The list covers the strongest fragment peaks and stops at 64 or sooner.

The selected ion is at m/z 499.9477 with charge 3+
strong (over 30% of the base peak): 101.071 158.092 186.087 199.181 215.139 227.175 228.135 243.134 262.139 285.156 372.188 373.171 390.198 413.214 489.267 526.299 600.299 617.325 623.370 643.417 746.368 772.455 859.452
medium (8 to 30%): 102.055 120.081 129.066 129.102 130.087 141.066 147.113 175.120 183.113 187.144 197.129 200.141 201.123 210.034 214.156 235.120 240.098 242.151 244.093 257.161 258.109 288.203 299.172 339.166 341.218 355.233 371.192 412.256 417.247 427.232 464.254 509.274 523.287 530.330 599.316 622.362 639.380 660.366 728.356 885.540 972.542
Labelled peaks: y1 +K = 147.113, y2 +D = 262.139, y3 +Q = 390.198, y4 +V = 489.267, y5 +Q = 617.325, y6 +E = 746.368, y7 +L = 859.452, y8 +L = 972.542, b2 +NA = 186.087, b3 +V = 285.156, b4 +Q = 413.214, b5 +L = 526.299, b6 +L = 639.380, y1-H2O = 129.102, y1-NH3 = 130.087, y3-H2O = 372.188, y3-NH3 = 373.171, y5-H2O = 599.316, y5-NH3 = 600.299, y6-H2O = 728.356, b5-NH3 = 509.274, b6-NH3 = 622.362, a2 = 158.092, a3 = 257.161, internal LL-CO = 199.181, internal VQ-CO = 200.141, internal QL-CO = 214.156, internal LE-CO = 215.139, internal LL = 227.175, internal VQ = 228.135, internal EQ-H2O = 240.098, internal QL = 242.151, internal LE = 243.134, internal QD = 244.093, internal EQ = 258.109, internal AVQ = 299.172, internal VQL = 341.218, internal QLL = 355.233, internal LEQ = 371.192, internal AVQL = 412.256, immonium Q = 101.071, immonium E = 102.055
Call: NAVQLLLEQVQDK
Estimated confidence: 0.99
Other possibilities: none in contention
Modified residues: none | Elemental formula: C65H112N18O22 | Calculated monoisotopic mass: 1496.8199 Da | Share of listed intensity explained: 76% | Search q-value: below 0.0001 | Protein: HTH-type transcriptional regulator GanR (ganR, O07008) | Protein positions: 298-310 | Observed mass: 1496.821 Da

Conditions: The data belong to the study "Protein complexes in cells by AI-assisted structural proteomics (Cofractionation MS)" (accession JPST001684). In terms of species, the sample is from Bacillus subtilis subsp. subtilis str. 168. Recorded for this sample: strain: 168. Digestion enzyme: trypsin. Spectra from Q Exactive.